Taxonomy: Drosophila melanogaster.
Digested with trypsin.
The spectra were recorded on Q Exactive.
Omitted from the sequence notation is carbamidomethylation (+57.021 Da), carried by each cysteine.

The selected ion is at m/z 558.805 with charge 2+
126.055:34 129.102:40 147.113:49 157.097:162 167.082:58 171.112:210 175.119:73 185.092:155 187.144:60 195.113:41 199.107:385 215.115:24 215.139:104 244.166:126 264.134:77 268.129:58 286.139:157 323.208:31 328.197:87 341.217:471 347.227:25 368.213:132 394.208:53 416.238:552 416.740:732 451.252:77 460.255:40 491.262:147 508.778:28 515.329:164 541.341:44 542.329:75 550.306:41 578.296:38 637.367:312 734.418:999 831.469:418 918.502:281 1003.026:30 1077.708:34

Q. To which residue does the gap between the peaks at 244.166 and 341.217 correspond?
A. The gap equals 97.051 and corresponds to proline (P), which has a residue mass of 97.053.

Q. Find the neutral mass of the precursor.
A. The value is 1115.595 Da, the product of (m/z − 1.00728) and 2.

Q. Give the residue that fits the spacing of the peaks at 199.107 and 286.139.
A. A difference of 87.032 is observed; it matches serine (S), residue mass 87.032.

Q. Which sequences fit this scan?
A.
#1 TPSPPPAQPPK (prob. 0.99)

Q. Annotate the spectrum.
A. y7 734.418, y8++ 416.238, y3 341.217, y8 831.469, b2 199.107, y6 637.367, y9 918.502, a2 171.112, int. PS-CO 157.097, b3 286.139, int. PS 185.092, int. PPPAQ 491.262, y2 244.166, b3-H2O 268.129, int. PS-H2O 167.082, int. PPAQ 394.208, y1 147.113, int. PP 195.113, y1-H2O 129.102, y3-H2O 323.208

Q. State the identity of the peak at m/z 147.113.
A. The peak at m/z 147.113 is y1: the last residue (K), charge 1+.